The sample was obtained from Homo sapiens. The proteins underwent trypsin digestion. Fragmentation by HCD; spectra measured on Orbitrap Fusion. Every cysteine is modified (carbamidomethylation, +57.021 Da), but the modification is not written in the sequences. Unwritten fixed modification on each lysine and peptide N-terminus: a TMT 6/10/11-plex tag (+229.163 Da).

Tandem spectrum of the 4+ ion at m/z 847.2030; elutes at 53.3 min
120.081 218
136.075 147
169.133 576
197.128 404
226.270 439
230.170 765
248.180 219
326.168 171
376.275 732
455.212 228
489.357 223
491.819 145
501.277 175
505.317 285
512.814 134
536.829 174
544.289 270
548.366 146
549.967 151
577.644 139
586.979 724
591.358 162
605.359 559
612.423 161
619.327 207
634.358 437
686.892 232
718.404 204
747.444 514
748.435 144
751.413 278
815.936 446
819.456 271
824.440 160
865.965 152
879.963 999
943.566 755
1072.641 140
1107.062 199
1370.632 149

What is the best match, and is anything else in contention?
1. EKVWAHYEEQPVEEVMPVLEEK 0.99

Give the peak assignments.
- 136.075: Y immonium
- 169.133: int PV-CO
- 197.128: int PV
- 230.170: cleaved tag
- 326.168: int PVE
- 376.275: y1
- 455.212: int PVEE
- 501.277: b8+++
- 505.317: y2
- 536.829: b5++
- 544.289: b9+++
- 586.979: b10+++
- 605.359: b6++
- 619.327: b11+++
- 634.358: y3
- 686.892: b7++
- 747.444: y4
- 751.413: b8++
- 815.936: b9++
- 879.963: b10++
- 943.566: y6
- 1072.641: b5
- 1107.062: b14++

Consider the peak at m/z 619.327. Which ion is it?
Peak at m/z 619.327, assigned b11+++: the first 11 residues (EKVWAHYEEQP), charge 3+.

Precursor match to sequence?
Calculation gives m/z 847.2044, hence an error of -1.6 ppm.

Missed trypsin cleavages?
The missed-cleavage count is 1, with no cut after K2.